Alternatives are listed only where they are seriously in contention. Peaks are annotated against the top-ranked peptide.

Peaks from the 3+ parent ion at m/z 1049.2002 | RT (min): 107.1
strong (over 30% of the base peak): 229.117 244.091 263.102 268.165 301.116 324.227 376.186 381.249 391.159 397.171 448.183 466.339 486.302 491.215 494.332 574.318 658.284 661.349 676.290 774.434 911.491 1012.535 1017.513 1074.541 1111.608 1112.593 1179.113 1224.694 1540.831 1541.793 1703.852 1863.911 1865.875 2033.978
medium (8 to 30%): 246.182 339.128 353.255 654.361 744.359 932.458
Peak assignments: 246.182 -> y2 +VK, 574.318 -> y6, 661.349 -> y7 +S, 774.434 -> y8 +L, 911.491 -> y9 +H, 1012.535 -> y10 +T, 1111.608 -> y11 +V, 1224.694 -> y12 +L, 1540.831 -> y15 +GMQ, 1703.852 -> y16 +Y, 1863.911 -> y17 +C[+57.0215], 932.458 -> y17 2+, 2033.978 -> y19 +GI, 1017.513 -> y19 2+, 1179.113 -> y22 2+ +PIL, 229.117 -> b2 +DL, 376.186 -> b3 +F, 491.215 -> b4 +D, 676.290 -> b6 +QG, 1112.593 -> b10, 658.284 -> b6-H2O, 244.091 -> int DQ, 263.102 -> int FD, 268.165 -> int GIP, 301.116 -> int DQG, 324.227 -> int IPI, 381.249 -> int GIPI, 391.159 -> int FDQ, 448.183 -> int FDQG, 494.332 -> int PILGI, 654.361 -> int PILGIC[+57.0215]
Putative peptide: DLFDQGIPILGIC[+57.0215]YGMQLVTHLSGGDVVK [near certain, 99%]
Modified residues: carbamidomethylation on C13; Mass error: -6.4 ppm

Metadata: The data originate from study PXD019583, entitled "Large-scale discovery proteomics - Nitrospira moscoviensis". The material is from Nitrospira moscoviensis. The sample: run type: fraction series; strain: M-1; genome: NZ_CP011801.1; material: cells; medium: NOB mineral salts medium with nitrite; setting: membrane bioreactor, steady state; extract: soluble protein fraction, high pH reversed-phase fractionated; fraction: high pH fraction 8. The proteins had been digested by trypsin. Acquired on Q Exactive.